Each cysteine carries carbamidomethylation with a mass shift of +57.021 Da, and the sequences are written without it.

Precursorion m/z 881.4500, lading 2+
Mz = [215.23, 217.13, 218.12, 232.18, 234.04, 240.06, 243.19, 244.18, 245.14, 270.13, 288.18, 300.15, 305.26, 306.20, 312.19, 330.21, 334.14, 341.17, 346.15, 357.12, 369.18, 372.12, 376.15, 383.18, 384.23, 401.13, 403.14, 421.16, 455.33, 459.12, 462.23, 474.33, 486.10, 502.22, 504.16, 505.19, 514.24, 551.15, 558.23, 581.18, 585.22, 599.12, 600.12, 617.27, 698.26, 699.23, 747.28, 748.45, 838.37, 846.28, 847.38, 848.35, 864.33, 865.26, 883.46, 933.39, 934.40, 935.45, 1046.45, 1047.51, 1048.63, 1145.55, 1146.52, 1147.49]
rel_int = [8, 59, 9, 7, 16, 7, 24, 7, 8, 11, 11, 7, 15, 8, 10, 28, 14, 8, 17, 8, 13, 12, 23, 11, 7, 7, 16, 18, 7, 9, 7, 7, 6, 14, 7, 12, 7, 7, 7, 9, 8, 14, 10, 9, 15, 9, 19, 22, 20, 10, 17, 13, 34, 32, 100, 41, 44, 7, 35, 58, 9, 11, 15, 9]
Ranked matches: {"SEIEGTVISVNQEAASK": "high, 99%"}
PTMs: none
Theoretical neutral mass: 1760.8792 Da
Precursor error: +3.5 ppm
Explained intensity: 32%
Bonds covered: 12 of 16
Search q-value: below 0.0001
From protein: Putative efflux system component YknX (yknX, O31710)
Neutral mass: 1760.885 Da
Peak annotations: 217.13: b2; 234.04: y2; 288.18: y3-NH3; 305.26: y3; 312.19: b3-H2O; 330.21: b3; 376.15: y4; 459.12: b4; 505.19: y5; 599.12: b6-H2O; 617.27: b6; 698.26: b7-H2O; 747.28: y7; 846.28: y8; 933.39: y9; 1046.45: y10; 1145.55: y11

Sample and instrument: Species sampled: Bacillus subtilis subsp. subtilis NCIB 3610 = ATCC 6051 = DSM 10. The sample: strain: NCIB 3610; material: pellicle biofilm cells; time: 32 h. enzyme=trypsin. These are HCD spectra. Fragments were measured at unit resolution, so match them within 0.5 m/z.